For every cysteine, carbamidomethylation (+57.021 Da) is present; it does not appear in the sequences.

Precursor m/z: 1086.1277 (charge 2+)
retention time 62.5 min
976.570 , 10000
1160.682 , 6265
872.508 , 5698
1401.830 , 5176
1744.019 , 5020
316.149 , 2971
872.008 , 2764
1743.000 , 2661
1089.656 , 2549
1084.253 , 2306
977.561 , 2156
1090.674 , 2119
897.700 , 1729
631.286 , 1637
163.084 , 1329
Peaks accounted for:
m/z 976.570: y10
m/z 1089.656: y11
m/z 1160.682: y12
m/z 1401.830: y15
m/z 1743.000: y18
m/z 872.008: y18++
m/z 316.149: b3
m/z 872.508: y18++ 13C
Possible sequences:
1. SDLLPMIGAIALPHLGGIVGAR, probability 0.90
Molecular formula: C98H167N27O26S | Cleavages seen: 6 of 21 | Source protein: Translocator protein (NEZAVI_LOCUS13040, A0A9P0HMD4) | Location: 3-24 | Protein's organism: Nezara viridula | Observed mass: 2170.241 Da | Order taken from the database: S1-L3, P5-I7, G8-I10, P13-R22

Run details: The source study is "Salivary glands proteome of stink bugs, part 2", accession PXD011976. The material is from Nezara viridula. Sample conditions: material: salivary glands; sex and stage: mature female; extract: soluble protein extract, trypsin digest. Digestion: trypsin. Instrument of acquisition: Q Exactive Plus.